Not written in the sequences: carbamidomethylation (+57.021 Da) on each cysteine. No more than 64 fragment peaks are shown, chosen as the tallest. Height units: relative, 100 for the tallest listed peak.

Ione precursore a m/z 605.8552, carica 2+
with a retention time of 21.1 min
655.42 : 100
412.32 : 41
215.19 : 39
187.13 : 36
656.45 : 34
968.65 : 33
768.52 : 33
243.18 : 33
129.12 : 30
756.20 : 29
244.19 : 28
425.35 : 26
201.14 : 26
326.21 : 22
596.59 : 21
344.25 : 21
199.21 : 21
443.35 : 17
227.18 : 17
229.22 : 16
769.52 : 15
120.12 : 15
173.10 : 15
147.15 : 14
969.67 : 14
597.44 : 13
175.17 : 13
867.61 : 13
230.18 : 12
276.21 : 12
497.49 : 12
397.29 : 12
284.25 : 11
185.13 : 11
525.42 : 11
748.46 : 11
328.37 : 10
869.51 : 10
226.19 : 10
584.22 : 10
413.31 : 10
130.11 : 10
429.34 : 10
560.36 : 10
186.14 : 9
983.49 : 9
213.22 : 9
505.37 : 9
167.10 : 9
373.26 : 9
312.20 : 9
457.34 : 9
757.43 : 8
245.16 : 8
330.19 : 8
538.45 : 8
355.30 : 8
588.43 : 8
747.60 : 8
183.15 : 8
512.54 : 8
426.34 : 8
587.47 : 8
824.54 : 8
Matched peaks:
147.15  y1
244.19  y2
429.34  y4
655.42  y6
328.37  y6^2+
768.52  y7
867.61  y8
968.65  y9
243.18  b2
344.25  b3
443.35  b4
129.12  y1-H2O
227.18  y2-NH3
355.30  y3-NH3
412.32  y4-NH3
326.21  b3-H2O
538.45  b5-H2O
215.19  a2
226.19  y2-H2O or b2-NH3
425.35  b4-H2O or y8-H2O^2+
413.31  y4-NH3 M+1
656.45  y6 M+1
769.52  y7 M+1
969.67  y9 M+1
Proposed peptide: LETVIPEGKPK
Assignment confidence: very high
Elemental formula: C55H95N13O17
Error: -0.9 ppm
Bond coverage: 7 of 10
Observed mass: 1209.696 Da

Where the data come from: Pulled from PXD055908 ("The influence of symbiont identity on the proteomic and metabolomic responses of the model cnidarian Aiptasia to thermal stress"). Material from Exaiptasia diaphana was analysed. Experimental condition: material: host tissue fraction (symbionts removed). The digesting enzyme was trypsin. Fragment spectra were generated by HCD and measured on Orbitrap Fusion Lumos. MS2 resolution: low (0.5 m/z tolerance).